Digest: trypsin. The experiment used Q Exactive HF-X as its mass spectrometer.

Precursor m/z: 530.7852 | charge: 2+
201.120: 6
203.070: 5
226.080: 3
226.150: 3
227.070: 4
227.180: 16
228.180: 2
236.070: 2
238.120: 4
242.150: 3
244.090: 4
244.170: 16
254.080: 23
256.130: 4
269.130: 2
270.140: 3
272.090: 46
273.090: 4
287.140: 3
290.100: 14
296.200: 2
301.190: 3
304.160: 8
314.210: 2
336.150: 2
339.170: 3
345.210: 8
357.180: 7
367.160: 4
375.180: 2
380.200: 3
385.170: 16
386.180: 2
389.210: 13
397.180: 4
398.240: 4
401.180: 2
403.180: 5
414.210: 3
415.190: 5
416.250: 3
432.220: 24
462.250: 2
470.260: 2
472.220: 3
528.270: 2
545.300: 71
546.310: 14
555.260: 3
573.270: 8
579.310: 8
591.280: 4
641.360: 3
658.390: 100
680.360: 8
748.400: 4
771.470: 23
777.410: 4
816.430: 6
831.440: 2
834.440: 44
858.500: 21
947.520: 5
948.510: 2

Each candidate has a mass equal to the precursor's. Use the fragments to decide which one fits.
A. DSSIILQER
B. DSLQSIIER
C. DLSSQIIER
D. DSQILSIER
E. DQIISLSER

The answer is A. Matched b and y ion counts: 9 for A, 3 for B, 3 for C, 3 for D and 4 for E.

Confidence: near certain, 99%
Matched peaks: 304.16 y2, 432.22 y3, 545.30 y4, 658.39 y5, 771.47 y6, 858.50 y7, 203.07 b2, 290.10 b3, 403.18 b4, 287.14 y2-NH3, 414.21 y3-H2O, 415.19 y3-NH3, 528.27 y4-NH3, 641.36 y5-NH3, 272.09 b3-H2O, 385.17 b4-H2O, 242.15 LQ internal